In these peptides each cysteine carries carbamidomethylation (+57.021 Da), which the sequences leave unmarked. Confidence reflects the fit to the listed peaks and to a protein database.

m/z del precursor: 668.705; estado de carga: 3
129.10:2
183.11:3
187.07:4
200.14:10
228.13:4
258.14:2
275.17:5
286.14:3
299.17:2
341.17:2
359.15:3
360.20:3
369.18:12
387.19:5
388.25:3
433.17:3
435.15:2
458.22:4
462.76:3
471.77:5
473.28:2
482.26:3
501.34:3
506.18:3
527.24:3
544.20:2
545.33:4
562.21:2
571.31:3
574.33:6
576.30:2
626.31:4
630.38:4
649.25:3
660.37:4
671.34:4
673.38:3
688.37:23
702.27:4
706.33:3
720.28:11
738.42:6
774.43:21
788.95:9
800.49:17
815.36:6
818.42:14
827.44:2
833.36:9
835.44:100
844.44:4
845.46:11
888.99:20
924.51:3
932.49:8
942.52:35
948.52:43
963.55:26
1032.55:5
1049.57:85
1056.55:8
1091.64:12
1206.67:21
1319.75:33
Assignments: 275.17 y3 +GAK; 388.25 y4 +I; 501.34 y5 +L; 630.38 y6 +E; 800.49 y8 +GI; 963.55 y9 +Y; 1091.64 y10 +K; 1206.67 y11 +D; 1319.75 y12 +L; 738.42 y14(2+) +GV; 788.95 y15(2+) +T; 888.99 y17(2+) +AE; 228.13 b2 +NL; 299.17 b3 +A; 129.10 y1-H2O; 258.14 y3-NH3; 200.14 a2; 359.15 internal AETG; 387.19 internal ETGV
Potential peptides:
#1 NLAETGVLDKYGIELIGAK (prob. 99%)
Chemical formula: C90H150N22O29
Calculated mass: 2003.0939 Da
Matched intensity: 28%
Source protein: Carbamoyl phosphate synthase arginine-specific large chain, chloroplastic (PPAR00522_LOCUS9383, A0A7S0YCQ4)
Measured neutral mass: 2003.093 Da

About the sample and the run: The origin of the sample is Polytomella sp. SAG 198.80. Conditions of this sample: strain: SAG 198.80; material: cells; medium: HBP medium with butyrate (1 gC/L); time: exponential growth phase. Proteolysis was carried out with trypsin. Which instrument? Q Exactive HF.